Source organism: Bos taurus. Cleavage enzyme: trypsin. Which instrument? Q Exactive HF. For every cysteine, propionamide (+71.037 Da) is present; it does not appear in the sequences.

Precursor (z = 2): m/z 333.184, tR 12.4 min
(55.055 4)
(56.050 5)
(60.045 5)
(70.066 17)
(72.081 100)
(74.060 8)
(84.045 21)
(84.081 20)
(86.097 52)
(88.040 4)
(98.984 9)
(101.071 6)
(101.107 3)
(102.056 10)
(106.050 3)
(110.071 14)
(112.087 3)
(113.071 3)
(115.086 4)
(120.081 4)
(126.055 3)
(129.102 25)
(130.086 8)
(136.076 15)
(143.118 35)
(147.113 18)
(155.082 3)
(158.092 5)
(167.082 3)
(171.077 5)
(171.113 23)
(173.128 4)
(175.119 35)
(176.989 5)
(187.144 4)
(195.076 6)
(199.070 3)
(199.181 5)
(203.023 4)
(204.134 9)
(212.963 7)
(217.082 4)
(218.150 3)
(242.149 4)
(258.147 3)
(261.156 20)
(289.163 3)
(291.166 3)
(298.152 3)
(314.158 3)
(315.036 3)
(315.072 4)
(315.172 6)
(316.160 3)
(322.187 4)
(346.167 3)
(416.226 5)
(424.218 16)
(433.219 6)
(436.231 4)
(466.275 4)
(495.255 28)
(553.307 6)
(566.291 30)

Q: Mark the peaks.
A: 72.081 imm V, 84.081 imm K-NH3, 101.107 imm K, 129.102 y1-H2O, 130.086 y1-NH3, 136.076 imm Y, 143.118 a2, 147.113 y1, 171.113 b2, 204.134 y2, 242.149 b3, 261.156 y3, 424.218 y4, 495.255 y5, 566.291 y6

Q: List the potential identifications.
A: VAAYGGK
Assignment confidence: 99%

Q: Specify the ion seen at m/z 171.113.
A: m/z 171.113 is labelled b2, which refers to the first 2 residues (VA), charge 1+.

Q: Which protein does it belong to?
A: Basement membrane-specific heparan sulfate proteoglycan core protein (HSPG2, A0AAA9TDR0), residues 1410 to 1416.